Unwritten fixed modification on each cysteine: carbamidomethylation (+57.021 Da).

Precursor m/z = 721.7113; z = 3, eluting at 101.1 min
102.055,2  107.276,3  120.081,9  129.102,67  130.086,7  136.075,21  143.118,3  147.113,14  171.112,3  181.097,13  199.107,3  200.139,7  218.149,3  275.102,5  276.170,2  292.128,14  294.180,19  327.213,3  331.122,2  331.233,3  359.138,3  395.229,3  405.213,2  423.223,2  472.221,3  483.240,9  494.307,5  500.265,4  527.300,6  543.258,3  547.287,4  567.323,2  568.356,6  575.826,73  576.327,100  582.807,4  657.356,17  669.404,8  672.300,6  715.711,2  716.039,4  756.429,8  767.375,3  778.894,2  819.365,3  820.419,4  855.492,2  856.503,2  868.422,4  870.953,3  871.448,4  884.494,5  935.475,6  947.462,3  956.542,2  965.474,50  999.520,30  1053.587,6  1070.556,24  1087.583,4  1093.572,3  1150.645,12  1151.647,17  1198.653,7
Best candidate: GIRQLTSQDAKPTCLAEFK
Estimated confidence: 0.99
Chemical formula: C93H155N27O30S; Monoisotopic mass: 2162.1154 Da; Precursor mass error: -1.5 ppm; Intensity explained: 51%; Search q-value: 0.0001; Protein match: Protein-tyrosine kinase 2-beta (PTK2B, Q14289); Protein's organism: Homo sapiens; Precursor neutral mass: 2162.112 Da
Annotation:
ion	m/z
immonium E	102.055
immonium F	120.081
y1-18	129.102
y1-17	130.086
a2	143.118
y1	147.113
b2	171.112
b5-17(2+)	276.170
y2	294.180
b3	327.213
SQD internal	331.122
PTC internal	359.138
y3-18	405.213
y3	423.223
PTCL internal	472.221
y8(2+)	483.240
b9(2+)	500.265
PTCLA internal	543.258
y9(2+)	547.287
b5	568.356
y10(2+)	582.807
b6	669.404
PTCLAE internal	672.300
p-18(3+)	715.711
p-17(3+)	716.039
b7	756.429
y6	767.375
b14(2+)	778.894
a8	856.503
y7	868.422
b16(2+)	870.953
b16(2+) iso1	871.448
b8	884.494
b17(2+)	935.475
y8-18	947.462
y8	965.474
b9	999.520
b10	1070.556
y9	1093.572
b11	1198.653

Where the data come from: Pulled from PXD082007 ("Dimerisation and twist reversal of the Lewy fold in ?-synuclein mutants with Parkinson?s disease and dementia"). Sample from Homo sapiens. Recorded for this sample: material: brain; extract: sarkosyl-insoluble fraction; method: label-free LC-MS/MS, Q Exactive Plus. Digestion was done with trypsin. The spectra were recorded with HCD fragmentation.